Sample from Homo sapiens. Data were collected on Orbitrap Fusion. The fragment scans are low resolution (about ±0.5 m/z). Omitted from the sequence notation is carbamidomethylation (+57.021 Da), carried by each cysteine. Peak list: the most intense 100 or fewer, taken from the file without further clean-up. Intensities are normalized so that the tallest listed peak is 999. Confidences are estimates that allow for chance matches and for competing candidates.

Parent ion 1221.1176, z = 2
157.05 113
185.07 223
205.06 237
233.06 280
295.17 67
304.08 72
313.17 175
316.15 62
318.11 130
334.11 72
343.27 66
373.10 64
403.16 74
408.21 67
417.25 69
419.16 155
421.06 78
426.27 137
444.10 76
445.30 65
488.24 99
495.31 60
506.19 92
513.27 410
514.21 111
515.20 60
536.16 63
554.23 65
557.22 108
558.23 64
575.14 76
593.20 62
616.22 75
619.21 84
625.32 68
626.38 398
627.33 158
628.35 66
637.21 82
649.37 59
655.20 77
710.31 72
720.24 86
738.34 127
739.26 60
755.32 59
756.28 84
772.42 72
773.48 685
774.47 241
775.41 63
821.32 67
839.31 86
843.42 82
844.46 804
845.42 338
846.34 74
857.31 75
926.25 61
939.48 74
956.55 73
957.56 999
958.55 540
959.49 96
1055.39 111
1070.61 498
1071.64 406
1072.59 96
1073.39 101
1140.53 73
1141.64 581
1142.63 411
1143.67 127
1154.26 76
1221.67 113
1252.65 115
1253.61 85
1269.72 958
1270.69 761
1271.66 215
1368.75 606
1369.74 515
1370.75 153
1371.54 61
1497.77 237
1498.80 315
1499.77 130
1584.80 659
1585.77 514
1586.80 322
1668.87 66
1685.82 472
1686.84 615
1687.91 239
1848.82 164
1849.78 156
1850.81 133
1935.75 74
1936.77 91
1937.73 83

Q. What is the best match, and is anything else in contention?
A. {"TMADSSYTSEVQAILAFLSLQR[Label:13C(6)15N(4)]": "almost certain, 99%"}

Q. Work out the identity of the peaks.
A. y1 185.07 | a2 205.06 | b2 233.06 | y2-H2O 295.17 | b3 304.08 | y2 313.17 | y3-H2O 408.21 | b4 419.16 | y3 426.27 | b5-H2O 488.24 | y4-H2O 495.31 | b5 506.19 | y4 513.27 | y4 M+1 514.21 | b6-H2O 575.14 | b6 593.20 | y5 626.38 | y5 M+1 627.33 | b7-H2O 738.34 | y6-H2O 755.32 | b7 756.28 | y6 773.48 | y6 M+1 774.47 | b8-H2O 839.31 | y15^2+ 843.42 | y7 844.46 | y7 M+1 845.42 | b8 857.31 | b9-H2O 926.25 | y8-H2O 939.48 | y8 957.56 | y8 M+1 958.55 | b10-H2O 1055.39 | y9 1070.61 | y9 M+1 1071.64 | b10 1073.39 | y10 1141.64 | y10 M+1 1142.63 | y11-NH3 1252.65 | y11-NH3 M+1 1253.61 | y11 1269.72 | y11 M+1 1270.69 | y12 1368.75 | y12 M+1 1369.74 | b13 1371.54 | y13 1497.77 | y14 1584.80 | y14 M+1 1585.77 | y15 1685.82 | y15 M+1 1686.84

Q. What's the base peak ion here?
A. At m/z 957.56 the ion is y8, which denotes the last 8 residues (LAFLSLQR), charge 1+.

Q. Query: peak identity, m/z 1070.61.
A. The identity of the m/z 1070.61 peak is y9: the last 9 residues (ILAFLSLQR), charge 1+.

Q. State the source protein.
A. Fermitin family homolog 3 (FERMT3, Q86UX7), residues 460 to 481.

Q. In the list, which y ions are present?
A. y1, y2, y3, y4, y5, y6, y7, y8, y9, y10, y11, y12, y13, y14 and y15.